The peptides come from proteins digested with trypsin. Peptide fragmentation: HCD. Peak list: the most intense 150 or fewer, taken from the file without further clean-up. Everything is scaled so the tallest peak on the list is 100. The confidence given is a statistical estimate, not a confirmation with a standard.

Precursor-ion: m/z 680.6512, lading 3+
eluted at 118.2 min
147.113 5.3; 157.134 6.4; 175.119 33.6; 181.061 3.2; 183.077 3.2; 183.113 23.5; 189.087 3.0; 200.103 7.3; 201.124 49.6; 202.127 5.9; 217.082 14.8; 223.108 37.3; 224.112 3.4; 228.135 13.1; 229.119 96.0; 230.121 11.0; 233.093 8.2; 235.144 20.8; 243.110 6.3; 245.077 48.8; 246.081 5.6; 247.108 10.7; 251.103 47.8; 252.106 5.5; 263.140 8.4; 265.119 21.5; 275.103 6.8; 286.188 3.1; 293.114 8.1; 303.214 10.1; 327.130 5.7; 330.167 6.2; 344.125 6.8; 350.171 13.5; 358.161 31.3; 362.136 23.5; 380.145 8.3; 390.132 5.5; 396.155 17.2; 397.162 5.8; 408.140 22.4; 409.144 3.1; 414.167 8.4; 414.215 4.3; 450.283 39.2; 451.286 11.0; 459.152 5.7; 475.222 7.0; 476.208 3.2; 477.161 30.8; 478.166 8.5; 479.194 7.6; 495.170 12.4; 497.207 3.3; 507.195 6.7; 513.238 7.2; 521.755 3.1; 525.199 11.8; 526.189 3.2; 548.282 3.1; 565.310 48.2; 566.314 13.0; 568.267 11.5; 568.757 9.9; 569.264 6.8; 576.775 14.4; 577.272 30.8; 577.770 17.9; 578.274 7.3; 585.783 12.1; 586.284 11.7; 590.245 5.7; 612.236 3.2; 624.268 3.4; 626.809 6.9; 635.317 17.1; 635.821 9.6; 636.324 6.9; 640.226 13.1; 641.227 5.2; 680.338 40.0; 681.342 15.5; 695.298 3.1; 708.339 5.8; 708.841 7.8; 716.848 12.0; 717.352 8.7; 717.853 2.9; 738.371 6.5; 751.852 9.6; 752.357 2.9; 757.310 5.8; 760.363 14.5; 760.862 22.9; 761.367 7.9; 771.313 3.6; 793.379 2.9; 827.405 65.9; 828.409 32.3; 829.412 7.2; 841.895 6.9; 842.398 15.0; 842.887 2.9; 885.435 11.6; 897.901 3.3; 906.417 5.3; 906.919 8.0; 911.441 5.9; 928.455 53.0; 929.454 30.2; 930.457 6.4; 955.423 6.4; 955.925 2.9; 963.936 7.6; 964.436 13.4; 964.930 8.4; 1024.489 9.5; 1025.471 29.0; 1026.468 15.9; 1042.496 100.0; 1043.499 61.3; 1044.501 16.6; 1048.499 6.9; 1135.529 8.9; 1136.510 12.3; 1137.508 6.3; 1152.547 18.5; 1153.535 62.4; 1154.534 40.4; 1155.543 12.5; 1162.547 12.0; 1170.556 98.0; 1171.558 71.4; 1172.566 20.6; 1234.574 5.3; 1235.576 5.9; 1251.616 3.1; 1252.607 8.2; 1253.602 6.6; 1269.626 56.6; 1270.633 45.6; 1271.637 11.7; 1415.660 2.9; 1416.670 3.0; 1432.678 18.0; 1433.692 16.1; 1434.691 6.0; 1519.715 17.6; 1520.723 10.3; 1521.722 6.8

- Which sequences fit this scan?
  {"IDEYSYVQNTFDDFKR": 0.99}

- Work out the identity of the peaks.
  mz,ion
175.119,y1
303.214,y2
450.283,y3
565.310,y4
827.405,y6
928.455,y7
1042.496,y8
521.755,y8(2+)
1170.556,y9
585.783,y9(2+)
1269.626,y10
635.317,y10(2+)
1432.678,y11
716.848,y11(2+)
1519.715,y12
760.363,y12(2+)
841.895,y13(2+)
906.417,y14(2+)
963.936,y15(2+)
229.119,b2
358.161,b3
771.313,b6
286.188,y2-NH3
548.282,y4-NH3
1024.489,y8-H2O
1025.471,y8-NH3
513.238,y8-NH3(2+)
1152.547,y9-H2O
1153.535,y9-NH3
576.775,y9-H2O(2+)
577.272,y9-NH3(2+)
1251.616,y10-H2O
1252.607,y10-NH3
626.809,y10-NH3(2+)
1415.660,y11-NH3
708.339,y11-NH3(2+)
751.852,y12-NH3(2+)
897.901,y14-NH3(2+)
955.423,y15-NH3(2+)
590.245,b5-H2O
201.124,a2
330.167,a3
217.082,internal DE-CO
223.108,internal YS-CO
228.135,internal VQ
233.093,internal YS-H2O
235.144,internal YV-CO
243.110,internal QN
245.077,internal DE
251.103,internal YS
263.140,internal YV
265.119,internal EY-CO
275.103,internal EY-H2O
293.114,internal EY
350.171,internal SYV
362.136,internal EYS-H2O
380.145,internal EYS
390.132,internal DEY-H2O
396.155,internal YSY-H2O
408.140,internal DEY
414.167,internal YSY
495.170,internal DEYS
525.199,internal FDDF
202.127,a2 M+1
224.112,internal YS-CO M+1
230.121,b2 M+1
246.081,internal DE M+1
252.106,internal YS M+1
397.162,internal YSY-H2O M+1
409.144,internal DEY M+1
451.286,y3 M+1
566.314,y4 M+1
577.770,y9-NH3(2+) M+1
578.274,y9-NH3(2+) M+2
586.284,y9(2+) M+1
635.821,y10(2+) M+1
636.324,y10(2+) M+2
708.841,y11-NH3(2+) M+1
717.352,y11(2+) M+1
717.853,y11(2+) M+2
752.357,y12-NH3(2+) M+1
760.862,y12(2+) M+1
761.367,y12(2+) M+2
828.409,y6 M+1
829.412,y6 M+2
906.919,y14(2+) M+1
929.454,y7 M+1
930.457,y7 M+2
955.925,y15-NH3(2+) M+1
964.436,y15(2+) M+1
964.930,y15(2+) M+2
1026.468,y8-NH3 M+1
1043.499,y8 M+1
1044.501,y8 M+2
1154.534,y9-NH3 M+1
1155.543,y9-NH3 M+2
1171.558,y9 M+1
1172.566,y9 M+2
1253.602,y10-NH3 M+1
1270.633,y10 M+1
1271.637,y10 M+2
1416.670,y11-NH3 M+1
1433.692,y11 M+1
1434.691,y11 M+2
1520.723,y12 M+1
1521.722,y12 M+2
Likely interfering peptide: AQNYFDFESLK [z=2] - y1 147.113, b2 200.103, y6 738.371, y7 885.435, y8 1048.499, y9 1162.547